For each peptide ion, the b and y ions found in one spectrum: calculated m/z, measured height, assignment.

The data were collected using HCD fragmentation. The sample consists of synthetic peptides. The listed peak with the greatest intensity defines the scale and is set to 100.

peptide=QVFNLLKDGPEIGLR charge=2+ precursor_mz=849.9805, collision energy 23
<175.119, 15> <y1+>
<228.134, 15> <b2+>
<345.224, 23> <y3+>
<375.203, 15> <b3+>
<458.309, 23> <y4+>
<602.330, 15> <b5+>
<715.414, 15> <b6+>
<736.417, 54> <y13++>
<741.425, 100> <y7+>
<785.951, 15> <y14++>
<856.452, 69> <y8+>
<958.536, 54> <b8+>
<984.547, 62> <y9+>
<1097.631, 38> <y10+>

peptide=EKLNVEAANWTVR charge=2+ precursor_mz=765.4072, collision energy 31
<175.119, 10> <y1+>
<258.145, 12> <b2+>
<274.187, 4> <y2+>
<371.229, 32> <b3+>
<375.235, 7> <y3+>
<485.272, 6> <b4+>
<561.314, 6> <y4+>
<584.340, 10> <b5+>
<675.357, 14> <y5+>
<678.351, 1> <b12++>
<700.886, 16> <y12++>
<713.383, 4> <b6+>
<746.394, 25> <y6+>
<817.432, 45> <y7+>
<946.474, 100> <y8+>
<1045.542, 36> <y9+>
<1159.585, 62> <y10+>
<1272.670, 45> <y11+>

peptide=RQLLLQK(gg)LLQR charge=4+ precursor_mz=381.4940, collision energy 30
<175.119, 21> <y1+>
<285.167, 59> <b2+>
<303.178, 32> <y2+>
<386.245, 7> <y5++>
<398.251, 100> <b3+>
<416.262, 53> <y3+>
<506.817, 7> <y7++>
<511.335, 57> <b4+>
<529.346, 43> <y4+>
<624.419, 11> <b5+>
<752.478, 9> <b6+>
<771.484, 34> <y5+>
<899.542, 11> <y6+>

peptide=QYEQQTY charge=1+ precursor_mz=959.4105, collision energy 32
<182.081, 36> <y1+>
<283.129, 33> <y2+>
<292.129, 44> <b2+>
<411.187, 8> <y3+>
<421.172, 100> <b3+>
<539.246, 5> <y4+>
<549.230, 37> <b4+>
<677.289, 11> <b5+>
<778.337, 9> <b6+>

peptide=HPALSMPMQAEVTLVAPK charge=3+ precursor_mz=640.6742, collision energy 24
<147.113, 3> <y1+>
<235.119, 8> <b2+>
<244.166, 26> <y2+>
<315.203, 34> <y3+>
<319.160, 3> <b6++>
<364.239, 2> <y7++>
<367.686, 48> <b7++>
<414.271, 11> <y4+>
<419.240, 3> <b4+>
<433.207, 9> <b8++>
<464.279, 3> <y9++>
<497.236, 26> <b9++>
<506.272, 6> <b5+>
<527.355, 11> <y5+>
<528.308, 9> <y10++>
<532.754, 39> <b10++>
<597.276, 21> <b11++>
<628.403, 45> <y6+>
<637.313, 100> <b6+>
<642.355, 26> <y12++>
<646.810, 8> <b12++>
<697.334, 10> <b13++>
<727.471, 42> <y7+>
<753.876, 4> <b14++>
<803.410, 4> <b15++>
<838.929, 1> <b16++>
<856.514, 47> <y8+>
<865.406, 30> <b8+>
<927.551, 64> <y9+>
<993.464, 14> <b9+>
<1055.609, 24> <y10+>
<1064.502, 7> <b10+>
<1186.650, 3> <y11+>
<1193.544, 5> <b11+>
<1283.703, 2> <y12+>

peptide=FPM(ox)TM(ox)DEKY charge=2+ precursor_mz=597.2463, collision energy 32
<182.081, 26> <y1+>
<245.128, 15> <b2+>
<310.176, 28> <y2+>
<392.164, 11> <b3+>
<401.668, 2> <y6++>
<439.219, 25> <y3+>
<475.186, 5> <y7++>
<523.712, 100> <y8++>
<554.246, 7> <y4+>
<701.281, 7> <y5+>
<755.274, 22> <b6+>
<802.329, 29> <y6+>
<884.316, 15> <b7+>
<949.364, 21> <y7+>
<1012.411, 3> <b8+>
<1046.417, 11> <y8+>

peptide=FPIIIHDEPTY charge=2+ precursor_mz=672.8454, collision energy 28
<182.081, 38> <y1+>
<245.128, 47> <b2+>
<283.129, 21> <y2+>
<358.213, 23> <b3+>
<380.182, 100> <y3+>
<418.737, 4> <b7++>
<471.297, 17> <b4+>
<483.258, 23> <b8++>
<531.785, 52> <b9++>
<550.785, 1> <y9++>
<582.308, 42> <b10++>
<584.381, 11> <b5+>
<599.311, 62> <y10++>
<624.251, 2> <y5+>
<761.310, 23> <y6+>
<836.466, 17> <b7+>
<874.394, 24> <y7+>
<965.509, 89> <b8+>
<987.478, 42> <y8+>
<1062.562, 3> <b9+>
<1100.562, 53> <y9+>
<1163.609, 19> <b10+>
<1197.615, 15> <y10+>

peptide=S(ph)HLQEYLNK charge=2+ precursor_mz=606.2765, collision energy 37
<147.113, 59> <y1+>
<261.156, 100> <y2+>
<305.065, 48> <b2+>
<374.240, 24> <y3+>
<418.149, 15> <b3+>
<522.777, 5> <y8++>
<537.303, 19> <y4+>
<546.207, 11> <b4+>
<666.346, 12> <y5+>
<675.250, 25> <b5+>
<794.404, 17> <y6+>
<838.313, 8> <b6+>
<907.488, 21> <y7+>

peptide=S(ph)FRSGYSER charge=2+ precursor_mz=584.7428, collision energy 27
<175.119, 13> <y1+>
<391.194, 2> <y3+>
<427.709, 9> <y7++>
<471.175, 2> <b3+>
<501.244, 100> <y8++>
<611.278, 4> <y5+>
<698.310, 10> <y6+>
<994.367, 2> <b8+>

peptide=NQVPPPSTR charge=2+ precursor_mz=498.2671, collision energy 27
<243.109, 52> <b2+>
<327.682, 16> <y6++>
<342.177, 32> <b3+>
<557.304, 4> <y5+>
<654.357, 100> <y6+>
<753.425, 14> <y7+>